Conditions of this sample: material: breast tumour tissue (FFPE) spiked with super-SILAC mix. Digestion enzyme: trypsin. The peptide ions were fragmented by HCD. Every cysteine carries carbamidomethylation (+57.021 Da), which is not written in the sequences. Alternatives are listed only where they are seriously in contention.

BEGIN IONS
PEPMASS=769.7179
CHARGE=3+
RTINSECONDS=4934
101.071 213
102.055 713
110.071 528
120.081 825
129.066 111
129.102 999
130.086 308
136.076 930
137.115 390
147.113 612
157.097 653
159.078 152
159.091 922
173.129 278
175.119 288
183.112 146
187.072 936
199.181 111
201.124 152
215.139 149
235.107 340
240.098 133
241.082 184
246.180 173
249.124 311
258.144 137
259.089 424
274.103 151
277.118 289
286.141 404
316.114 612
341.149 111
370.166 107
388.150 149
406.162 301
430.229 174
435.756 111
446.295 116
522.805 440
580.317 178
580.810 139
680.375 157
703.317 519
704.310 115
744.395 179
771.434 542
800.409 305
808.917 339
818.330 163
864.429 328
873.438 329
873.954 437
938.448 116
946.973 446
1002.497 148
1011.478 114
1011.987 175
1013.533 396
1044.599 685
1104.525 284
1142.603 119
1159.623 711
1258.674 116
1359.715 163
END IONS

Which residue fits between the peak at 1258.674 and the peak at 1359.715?
For a gap of 101.041, the match is threonine (T), with residue mass 101.048.

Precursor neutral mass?
It comes to 2306.132 Da, via (m/z − 1.00728) × 3.

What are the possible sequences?
- VGEEFEEQTVDGRPCKSLVK 99%

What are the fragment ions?
mz,ion
129.102,a2
187.072,internal-GE
120.081,imm F
102.055,imm E
1159.623,y10
1044.599,y9
157.097,b2
147.113,y1
316.114,internal-GEE
946.973,y16^2
522.805,y9^2
286.141,b3
808.917,y14^2
873.438,y15^2
864.429,y15-H2O^2
249.124,internal-EF-CO
130.086,y1-NH3
800.409,y14-NH3^2
406.162,internal-EEF
277.118,internal-EF
1104.525,y19^2
173.129,internal-TV-CO
101.071,imm Q
744.395,y13^2
580.317,y10^2
246.180,y2
1359.715,y12
680.375,y12^2
201.124,internal-TV
159.078,internal-GE-CO
388.150,internal-EEF-H2O
215.139,y4-NH3^2
1002.497,y17-H2O^2
183.112,internal-TV-H2O
258.144,a3
1142.603,y10-NH3
446.295,y4
1258.674,y11

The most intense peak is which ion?
Peak m/z 129.102 -> a2: the first 2 residues (VG), charge 1+, minus CO.

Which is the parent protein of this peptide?
Cellular retinoic acid-binding protein 2 (CRABP2, P29373), residues 68 to 87.

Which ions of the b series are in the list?
b2 and b3.